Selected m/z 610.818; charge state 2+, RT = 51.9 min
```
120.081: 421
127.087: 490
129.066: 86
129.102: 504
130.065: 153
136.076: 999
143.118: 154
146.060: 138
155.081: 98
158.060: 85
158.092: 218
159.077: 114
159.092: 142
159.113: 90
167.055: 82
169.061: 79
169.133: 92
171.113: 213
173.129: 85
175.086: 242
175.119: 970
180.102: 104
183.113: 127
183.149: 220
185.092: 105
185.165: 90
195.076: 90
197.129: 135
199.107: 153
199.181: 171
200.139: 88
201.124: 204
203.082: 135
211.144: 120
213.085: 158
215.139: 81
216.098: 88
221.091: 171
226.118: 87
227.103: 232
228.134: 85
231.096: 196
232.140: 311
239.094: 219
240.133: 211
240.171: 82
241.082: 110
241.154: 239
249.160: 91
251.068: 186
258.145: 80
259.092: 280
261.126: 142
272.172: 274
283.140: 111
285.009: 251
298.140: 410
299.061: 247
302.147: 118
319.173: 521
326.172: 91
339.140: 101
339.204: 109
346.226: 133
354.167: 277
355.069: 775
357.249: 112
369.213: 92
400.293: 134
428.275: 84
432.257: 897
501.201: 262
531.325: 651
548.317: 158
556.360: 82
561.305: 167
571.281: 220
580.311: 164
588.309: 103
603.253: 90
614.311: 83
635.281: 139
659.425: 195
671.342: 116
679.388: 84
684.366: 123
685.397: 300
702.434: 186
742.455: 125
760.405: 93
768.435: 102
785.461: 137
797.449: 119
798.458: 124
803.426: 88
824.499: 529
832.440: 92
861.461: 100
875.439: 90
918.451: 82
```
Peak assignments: 175.119 [y1 +R]; 232.140 [y2 +G]; 319.173 [y3 +S]; 432.257 [y4 +L]; 531.325 [y5 +V]; 259.092 [b2 +EE]; 158.092 [y1-NH3]; 302.147 [y3-NH3]; 685.397 [y6-NH3]; 785.461 [y7-CH4SO]; 832.440 [y7-NH3]; 241.082 [b2-H2O]; 354.167 [b3-H2O]; 501.201 [b4-H2O]; 231.096 [a2]; 240.133 [int(LSG-H2O)]; 258.145 [int(LSG)]
Proposed sequence: EELM(+15.99)K(+43.01)VLSGR - fairly high
Mods: oxidation on M4 and carbamylation on K5 | Formula: C50H89N15O18S | Monoisotopic mass: 1219.6231 Da | Share of listed intensity explained: 28% | Bonds covered: 6 of 9 | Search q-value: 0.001 | Neutral mass: 1219.621 Da | Order taken from the database: L3-K5

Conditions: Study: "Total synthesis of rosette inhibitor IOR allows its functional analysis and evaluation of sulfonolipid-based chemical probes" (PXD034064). The study examines the function and protein binding partners of the bacterial sulfonolipid IOR-1A, an inhibitor of rosette formation in the choanoflagellate Salpingoeca rosetta. Synthetic photoaffinity IOR probes were applied to live cells or lysates of S. rosetta and of the bacteria Algoriphagus machipongonensis and Echinicola pacifica. After UV crosslinking, probe-bound proteins were enriched and identified by chemical proteomics. The digest was prepared with trypsin.